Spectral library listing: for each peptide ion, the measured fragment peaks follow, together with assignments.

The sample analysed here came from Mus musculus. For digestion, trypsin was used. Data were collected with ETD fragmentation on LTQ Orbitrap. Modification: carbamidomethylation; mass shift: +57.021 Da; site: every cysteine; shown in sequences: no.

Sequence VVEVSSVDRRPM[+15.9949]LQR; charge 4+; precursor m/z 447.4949
131.094	455	?
148.287	140	?
159.100	530	z1
178.276	202	?
178.281	320	?
216.170	101	c2
246.121	232	?
260.136	190	?
287.158	123	z2
375.163	213	?
400.243	103	z3
400.719	556	z6(2+)
424.661	219	?
431.086	141	?
470.216	92	?
478.770	106	z7(2+)
489.205	174	?
505.262	179	?
531.313	254	c5
535.275	90	?
539.304	116	?
542.209	110	?
542.711	111	?
575.906	284	?
603.754	104	?
609.251	144	?
613.224	178	?
613.726	203	?
629.334	296	z10(2+)
649.266	256	?
667.362	267	?
671.319	124	?
671.372	88	?
671.862	89	?
672.849	102	z11(2+)
706.287	166	?
706.787	197	?
722.383	99	z12(2+)
749.454	95	?
751.411	155	c13(2+)
763.801	181	?
764.416	235	?
770.809	256	?
780.447	999	?
786.903	206	z13(2+)
793.932	91	?
801.438	205	z6+H
806.817	148	?
815.440	387	c14(2+)
816.889	93	?
828.323	877	?
835.455	162	?
836.943	125	?
848.316	165	?
850.511	112	?
856.345	112	?
863.859	135	?
864.964	258	?
937.412	213	?
938.417	303	?
988.540	495	c9
1258.666	121	z10+H
1630.877	90	?
1657.643	102	?
Probability correct: 99%